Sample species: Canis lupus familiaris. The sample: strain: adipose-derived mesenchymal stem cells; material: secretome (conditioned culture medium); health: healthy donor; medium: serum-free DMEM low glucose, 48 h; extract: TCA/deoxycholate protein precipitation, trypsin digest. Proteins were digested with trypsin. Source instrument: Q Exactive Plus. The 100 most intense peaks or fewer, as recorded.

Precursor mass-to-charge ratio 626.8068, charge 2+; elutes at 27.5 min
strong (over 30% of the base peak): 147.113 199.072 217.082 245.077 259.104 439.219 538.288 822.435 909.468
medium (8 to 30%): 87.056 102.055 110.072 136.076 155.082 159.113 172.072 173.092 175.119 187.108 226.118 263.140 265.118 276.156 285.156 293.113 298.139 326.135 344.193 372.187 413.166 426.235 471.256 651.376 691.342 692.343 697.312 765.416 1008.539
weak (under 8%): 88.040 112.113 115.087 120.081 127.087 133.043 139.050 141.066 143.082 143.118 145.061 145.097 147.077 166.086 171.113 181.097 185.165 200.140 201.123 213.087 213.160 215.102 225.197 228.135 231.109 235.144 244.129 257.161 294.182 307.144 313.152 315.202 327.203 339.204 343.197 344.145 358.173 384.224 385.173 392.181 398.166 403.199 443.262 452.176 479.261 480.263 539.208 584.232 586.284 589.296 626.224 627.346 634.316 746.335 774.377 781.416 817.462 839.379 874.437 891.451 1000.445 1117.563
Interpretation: EDVSGNIVYEK
Certainty: 99%
PTMs: none | Monoisotopic mass: 1251.5983 Da | Backbone bonds with an ion: 9 of 10 | From protein: Transmembrane glycoprotein NMB (LOC119868892, A0A8C0PKR3) | Protein positions: 151-161 | Observed mass: 1251.599 Da
Ions assigned: 87.056 is imm. N | 88.040 is imm. D | 102.055 is a1 | 136.076 is imm. Y | 145.061 is internal SG | 147.113 is y1 | 159.113 is internal VS-CO | 172.072 is internal GN | 185.165 is internal IV-CO | 187.108 is internal VS | 200.140 is internal NI-CO | 213.160 is internal IV | 215.102 is internal DV | 217.082 is a2 | 226.118 is internal VSG-H2O | 228.135 is internal NI | 235.144 is internal VY-CO | 244.129 is internal VSG | 245.077 is b2 | 259.104 is internal SGN | 263.140 is internal VY | 265.118 is internal YE-CO | 276.156 is y2 | 285.156 is internal GNI | 293.113 is internal YE | 326.135 is b3-H2O | 327.203 is internal NIV | 344.145 is b3 | 358.173 is internal VSGN | 372.187 is internal SGNI | 384.224 is internal GNIV | 392.181 is internal VYE | 413.166 is b4-H2O | 439.219 is y3 | 538.288 is y4 | 584.232 is b6-H2O | 651.376 is y5 | 697.312 is b7-H2O | 765.416 is y6 | 822.435 is y7 | 891.451 is y8-H2O | 909.468 is y8 | 1008.539 is y9